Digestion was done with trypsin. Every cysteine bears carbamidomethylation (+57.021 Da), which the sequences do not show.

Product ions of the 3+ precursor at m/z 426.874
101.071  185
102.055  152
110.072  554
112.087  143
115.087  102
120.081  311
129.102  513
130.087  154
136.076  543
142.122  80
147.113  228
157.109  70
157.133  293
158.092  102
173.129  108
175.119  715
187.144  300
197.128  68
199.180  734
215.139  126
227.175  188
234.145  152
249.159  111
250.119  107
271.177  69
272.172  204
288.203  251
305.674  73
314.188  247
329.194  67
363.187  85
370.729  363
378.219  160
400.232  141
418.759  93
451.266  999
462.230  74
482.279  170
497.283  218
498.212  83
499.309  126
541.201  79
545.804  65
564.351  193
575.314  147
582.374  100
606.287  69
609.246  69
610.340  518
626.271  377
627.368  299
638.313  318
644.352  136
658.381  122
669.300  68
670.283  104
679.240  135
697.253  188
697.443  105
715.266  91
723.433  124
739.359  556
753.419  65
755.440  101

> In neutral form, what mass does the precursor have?
Evaluating 3 × (m/z − 1.00728) gives 1277.600 Da.

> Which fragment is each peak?
y1 = 175.119 | y2 = 288.203 | y3 = 451.266 | y4 = 564.351 | b5 = 541.201 | b7 = 715.266 | y1-18 = 157.109 | y1-17 = 158.092 | y2-17 = 271.177 | y8-17^2 = 462.230 | b7-18 = 697.253 | imm(H) = 110.072 | imm(R-17) = 112.087 | imm(Y) = 136.076

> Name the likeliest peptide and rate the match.
NSHSDSSIYIR
Match probability: 99%

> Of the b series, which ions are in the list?
b5 and b7.

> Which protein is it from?
Calmin (Clmn, Q8C5W0), residues 922 to 932.